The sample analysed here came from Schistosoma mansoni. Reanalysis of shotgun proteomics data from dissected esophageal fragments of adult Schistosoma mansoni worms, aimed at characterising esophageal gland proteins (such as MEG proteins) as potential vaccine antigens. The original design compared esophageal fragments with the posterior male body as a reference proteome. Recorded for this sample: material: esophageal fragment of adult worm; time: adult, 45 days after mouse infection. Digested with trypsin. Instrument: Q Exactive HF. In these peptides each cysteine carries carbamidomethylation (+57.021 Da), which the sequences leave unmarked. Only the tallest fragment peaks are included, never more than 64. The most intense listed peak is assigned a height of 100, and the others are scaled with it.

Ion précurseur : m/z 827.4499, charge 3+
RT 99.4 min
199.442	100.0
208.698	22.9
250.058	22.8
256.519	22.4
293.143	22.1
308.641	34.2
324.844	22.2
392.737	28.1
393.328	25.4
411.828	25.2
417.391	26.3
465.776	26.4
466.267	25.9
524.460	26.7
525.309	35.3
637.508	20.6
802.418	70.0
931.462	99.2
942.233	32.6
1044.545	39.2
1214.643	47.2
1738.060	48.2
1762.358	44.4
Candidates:
- SPLSVVIVDNIEGLIEYNPVGPR (about even, 60%)
Measured neutral mass: 2479.328 Da
Fragment ions: y8 at 931.462; y7 at 802.418; y11 at 1214.643; y9 at 1044.545; y5 at 525.309; b5-H2O at 466.267